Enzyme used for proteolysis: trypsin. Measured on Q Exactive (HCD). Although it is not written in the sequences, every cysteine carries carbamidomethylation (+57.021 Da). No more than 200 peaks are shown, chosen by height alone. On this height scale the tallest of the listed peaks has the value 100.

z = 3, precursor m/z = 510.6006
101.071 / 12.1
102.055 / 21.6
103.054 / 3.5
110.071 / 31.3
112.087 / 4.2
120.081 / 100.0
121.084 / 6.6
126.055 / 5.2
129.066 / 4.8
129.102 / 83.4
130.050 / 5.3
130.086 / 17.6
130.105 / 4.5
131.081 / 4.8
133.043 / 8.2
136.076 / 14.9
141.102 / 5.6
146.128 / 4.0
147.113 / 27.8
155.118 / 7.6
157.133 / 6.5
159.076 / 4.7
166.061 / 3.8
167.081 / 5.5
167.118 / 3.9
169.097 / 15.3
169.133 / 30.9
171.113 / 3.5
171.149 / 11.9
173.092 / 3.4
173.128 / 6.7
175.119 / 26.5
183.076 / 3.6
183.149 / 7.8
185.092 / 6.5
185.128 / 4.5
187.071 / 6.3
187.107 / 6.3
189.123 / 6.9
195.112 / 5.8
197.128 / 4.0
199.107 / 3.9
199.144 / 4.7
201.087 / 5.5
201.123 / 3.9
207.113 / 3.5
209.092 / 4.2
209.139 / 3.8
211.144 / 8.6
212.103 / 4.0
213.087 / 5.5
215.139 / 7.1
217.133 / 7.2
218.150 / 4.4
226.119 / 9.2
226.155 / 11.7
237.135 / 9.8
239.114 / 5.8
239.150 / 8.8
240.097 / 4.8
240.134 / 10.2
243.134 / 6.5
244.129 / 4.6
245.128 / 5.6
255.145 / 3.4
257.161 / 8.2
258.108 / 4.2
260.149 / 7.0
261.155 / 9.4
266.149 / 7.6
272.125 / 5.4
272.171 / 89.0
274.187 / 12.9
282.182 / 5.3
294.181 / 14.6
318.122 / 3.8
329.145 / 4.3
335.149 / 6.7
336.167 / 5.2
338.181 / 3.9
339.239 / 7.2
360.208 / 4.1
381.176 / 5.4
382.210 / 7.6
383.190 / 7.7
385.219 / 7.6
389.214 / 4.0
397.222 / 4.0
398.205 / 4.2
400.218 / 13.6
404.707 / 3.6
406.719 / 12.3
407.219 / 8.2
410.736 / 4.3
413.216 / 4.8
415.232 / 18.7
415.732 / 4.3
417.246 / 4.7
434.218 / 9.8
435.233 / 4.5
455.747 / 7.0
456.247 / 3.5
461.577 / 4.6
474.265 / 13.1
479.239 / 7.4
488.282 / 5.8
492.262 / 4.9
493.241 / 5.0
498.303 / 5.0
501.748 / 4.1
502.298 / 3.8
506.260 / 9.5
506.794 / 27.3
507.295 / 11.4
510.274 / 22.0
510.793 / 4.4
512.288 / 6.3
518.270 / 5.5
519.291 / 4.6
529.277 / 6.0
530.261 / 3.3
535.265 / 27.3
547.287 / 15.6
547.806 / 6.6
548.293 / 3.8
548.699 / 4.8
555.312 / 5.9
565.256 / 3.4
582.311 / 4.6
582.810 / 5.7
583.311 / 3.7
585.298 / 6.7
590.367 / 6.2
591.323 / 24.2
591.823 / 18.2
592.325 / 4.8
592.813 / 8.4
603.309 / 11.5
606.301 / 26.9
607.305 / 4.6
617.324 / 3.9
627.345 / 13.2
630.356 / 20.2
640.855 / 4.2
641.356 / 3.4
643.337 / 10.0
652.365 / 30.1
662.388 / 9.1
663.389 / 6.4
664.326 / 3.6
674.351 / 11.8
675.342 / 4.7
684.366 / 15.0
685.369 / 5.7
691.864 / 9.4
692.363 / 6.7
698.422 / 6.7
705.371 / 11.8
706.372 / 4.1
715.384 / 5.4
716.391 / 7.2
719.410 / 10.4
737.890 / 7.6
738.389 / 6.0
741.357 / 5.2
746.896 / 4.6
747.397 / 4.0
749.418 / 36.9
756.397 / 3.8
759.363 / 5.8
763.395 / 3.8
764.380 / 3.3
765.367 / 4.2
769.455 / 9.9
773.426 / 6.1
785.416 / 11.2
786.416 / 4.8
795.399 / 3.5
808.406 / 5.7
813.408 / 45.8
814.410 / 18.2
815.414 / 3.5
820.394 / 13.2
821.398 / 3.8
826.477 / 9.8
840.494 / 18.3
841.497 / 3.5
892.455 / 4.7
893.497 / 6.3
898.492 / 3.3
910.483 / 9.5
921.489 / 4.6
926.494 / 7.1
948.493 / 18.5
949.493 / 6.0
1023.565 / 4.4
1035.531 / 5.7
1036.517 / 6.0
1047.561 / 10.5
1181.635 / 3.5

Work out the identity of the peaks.
* 110.071 = imm(H)
* 112.087 = imm(R-NH3)
* 120.081 = imm(F)
* 121.084 = imm(F) iso1
* 133.043 = imm(C(cam))
* 175.119 = y1
* 217.133 = a2
* 245.128 = b2
* 318.122 = y2-NH3
* 335.149 = y2
* 336.167 = int(PTH)
* 338.181 = int(THV)
* 404.707 = b7-NH3^2
* 413.216 = b7^2
* 434.218 = y3
* 435.233 = int(PTHV)
* 461.577 = y12^3
* 535.265 = y4
* 592.813 = y10^2
* 606.301 = y5
* 607.305 = y5 iso1
* 643.337 = y11^2
* 691.864 = y12^2
* 692.363 = y12^2 iso1
* 705.371 = y6
* 706.372 = y6 iso1
* 820.394 = y7
* 821.398 = y7 iso1
* 948.493 = y8
* 949.493 = y8 iso1
* 1047.561 = y9

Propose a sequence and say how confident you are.
FPTHVKDVATVCR (confidence 99%)